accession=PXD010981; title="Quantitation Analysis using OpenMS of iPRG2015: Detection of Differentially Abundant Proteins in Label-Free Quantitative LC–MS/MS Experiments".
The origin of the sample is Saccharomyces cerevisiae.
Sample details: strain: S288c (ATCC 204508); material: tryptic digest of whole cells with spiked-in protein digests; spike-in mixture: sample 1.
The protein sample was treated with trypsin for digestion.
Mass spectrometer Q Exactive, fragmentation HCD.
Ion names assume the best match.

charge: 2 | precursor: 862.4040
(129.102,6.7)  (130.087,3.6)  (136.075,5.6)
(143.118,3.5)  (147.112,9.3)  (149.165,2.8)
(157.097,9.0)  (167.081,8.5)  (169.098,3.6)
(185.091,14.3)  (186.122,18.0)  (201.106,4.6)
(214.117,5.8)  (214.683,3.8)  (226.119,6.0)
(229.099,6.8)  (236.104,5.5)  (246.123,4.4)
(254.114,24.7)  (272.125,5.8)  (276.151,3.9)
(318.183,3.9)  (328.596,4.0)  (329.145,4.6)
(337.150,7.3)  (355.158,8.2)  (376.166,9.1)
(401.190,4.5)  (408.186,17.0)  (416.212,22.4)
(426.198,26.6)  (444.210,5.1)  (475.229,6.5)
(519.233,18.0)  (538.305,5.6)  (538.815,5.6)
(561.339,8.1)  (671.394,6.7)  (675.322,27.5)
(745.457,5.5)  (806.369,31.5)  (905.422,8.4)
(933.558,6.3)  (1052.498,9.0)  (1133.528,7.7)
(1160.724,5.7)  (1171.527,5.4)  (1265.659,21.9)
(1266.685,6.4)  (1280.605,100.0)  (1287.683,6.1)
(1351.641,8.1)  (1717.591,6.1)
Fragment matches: y1+ +K (147.112) | y2+ +E (276.151) | y4+ +NE (519.233) | y6+ +GV (675.322) | y7+ +M (806.369) | y8+ +V (905.422) | y9+ +F (1052.498) | y11+ +PM (1280.605) | y12+ +A (1351.641) | b2+ +PS (185.091) | b3+ +S (272.125) | b5+ +TA (444.210) | y1-H2O+ (129.102) | y1-NH3+ (130.087) | b2-H2O+ (167.081) | b3-H2O+ (254.114) | b4-H2O+ (355.158) | b5-H2O+ (426.198) | a2+ (157.097) | a5+ (416.212) | internal-AP (169.098) | internal-VN-CO (186.122) | internal-PM-CO (201.106) | internal-VN (214.117) | internal-PM (229.099) | internal-PMF (376.166)
Best candidate: PSSTAPMFVMGVNEEK - confident
Theoretical neutral mass: 1722.7957 Da | Precursor error: -1.3 ppm | Explained intensity: 69% | Cleavage: one end was not made by the enzyme | Order not shown by the fragments: P1-S2, P6-M7, G11-V12, N13-E14